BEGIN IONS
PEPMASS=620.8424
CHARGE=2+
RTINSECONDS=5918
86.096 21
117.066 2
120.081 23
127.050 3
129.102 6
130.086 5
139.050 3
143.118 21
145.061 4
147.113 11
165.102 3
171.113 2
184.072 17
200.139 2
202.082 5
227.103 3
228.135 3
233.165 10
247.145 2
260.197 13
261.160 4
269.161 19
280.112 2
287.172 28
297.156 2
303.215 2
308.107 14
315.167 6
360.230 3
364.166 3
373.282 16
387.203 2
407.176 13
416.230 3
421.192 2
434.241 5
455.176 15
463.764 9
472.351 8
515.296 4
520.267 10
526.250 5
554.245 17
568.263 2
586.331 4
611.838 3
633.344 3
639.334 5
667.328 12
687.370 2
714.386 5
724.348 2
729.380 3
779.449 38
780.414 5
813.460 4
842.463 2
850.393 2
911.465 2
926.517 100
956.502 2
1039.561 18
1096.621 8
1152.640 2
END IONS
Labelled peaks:
926.517: y7
779.449: y6
287.172: a4
120.081: Imm-F
143.118: internal GI-CO
86.096: Imm-L/I
554.245: internal FC[Carbamidomethyl]FV
184.072: b3-H2O
373.282: y3
455.176: internal FC[Carbamidomethyl]F
308.107: internal FC[Carbamidomethyl]
407.176: internal C[Carbamidomethyl]FV
260.197: y2
147.113: y1
463.764: y7^2+
472.351: y4
1096.621: y9
129.102: y1-H2O
315.167: b4
202.082: b3
130.086: y1-NH3
145.061: b2
360.230: internal FVI
611.838: prec-H2O^2+
127.050: b2-H2O
117.066: a2
421.192: internal IFC[Carbamidomethyl]
280.112: internal FC[Carbamidomethyl]-CO
171.113: internal GI
568.263: internal IFC[Carbamidomethyl]F
247.145: internal FV
850.393: b8-H2O
297.156: b4-H2O
Peptide candidates: {"GSGIFC[Carbamidomethyl]FVILK": 0.99}
Modified residues: carbamidomethylation on C6
Calculated monoisotopic mass: 1239.6686 Da
Error: +1.4 ppm
Share of listed intensity explained: 74%
Cleavages seen: 8 of 10
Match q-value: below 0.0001
Protein match: Acetyl-coenzyme A synthetase (TGME49_266640, A0A125YT21)
Protein positions: 614-624
Taxon: Toxoplasma gondii
Precursor neutral mass: 1239.670 Da
Residues whose order the peaks leave open: G1-S2, C6-F7
Probably co-isolated: FLNLIKPVMC[Carbamidomethyl]ILPEVQAPDRK/4 at m/z 621.10, with b2 261.160, y2 303.215, y4 515.296, y5 586.331, y6 714.386, y7 813.460, y9 1039.561, y10 1152.640

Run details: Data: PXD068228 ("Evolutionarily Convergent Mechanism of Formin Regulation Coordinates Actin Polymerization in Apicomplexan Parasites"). The sample analysed here came from Toxoplasma gondii ME49. Conditions of this sample: strain: ME49; extract: in-gel tryptic digest. Digest: trypsin. The measurements were made on Orbitrap Eclipse.